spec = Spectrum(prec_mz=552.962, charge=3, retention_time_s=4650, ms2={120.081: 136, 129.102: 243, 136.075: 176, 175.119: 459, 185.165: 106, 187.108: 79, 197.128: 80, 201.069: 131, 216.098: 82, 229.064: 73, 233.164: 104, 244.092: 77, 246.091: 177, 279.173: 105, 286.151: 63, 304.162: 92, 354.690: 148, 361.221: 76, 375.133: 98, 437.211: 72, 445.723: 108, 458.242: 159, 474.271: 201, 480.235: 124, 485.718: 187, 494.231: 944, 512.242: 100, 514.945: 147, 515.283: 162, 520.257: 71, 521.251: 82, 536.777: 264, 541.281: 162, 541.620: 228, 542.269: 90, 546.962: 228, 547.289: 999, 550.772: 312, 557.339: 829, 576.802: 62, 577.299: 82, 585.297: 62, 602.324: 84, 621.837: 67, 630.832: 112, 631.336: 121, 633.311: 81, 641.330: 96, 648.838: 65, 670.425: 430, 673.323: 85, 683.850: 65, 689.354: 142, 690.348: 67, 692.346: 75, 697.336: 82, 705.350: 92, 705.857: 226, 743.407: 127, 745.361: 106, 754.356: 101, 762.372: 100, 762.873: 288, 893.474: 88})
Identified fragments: 175.119 y1; 361.221 y3; 557.339 y5; 279.173 y5²⁺; 670.425 y6; 630.832 y12²⁺; 743.407 y14²⁺; 514.945 y15³⁺; 494.231 b10²⁺; 550.772 b11²⁺; 648.838 b13²⁺; 692.346 b14²⁺; 485.718 b10-NH3²⁺; 546.962 precursor-H2O³⁺; 547.289 precursor-NH3³⁺; 187.108 internal VS; 197.128 internal PV; 515.283 y15³⁺ M+1; 631.336 y12²⁺ M+1
Rank 1: NGPKPIAVGDLPVSVR with a calcium ion in place of two protons (+37.947 Da); the site is not settled
Confidence: tentative, 40%
Observed mass: 1655.864 Da

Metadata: The sample was prepared from Bacillus atrophaeus ATCC 9372. The sample: strain: ATCC 9372; material: spores; extract: SDS-PAGE single band, trypsin digest. Proteins were cut into peptides with trypsin. Tandem mass spectra were obtained on Q Exactive HF.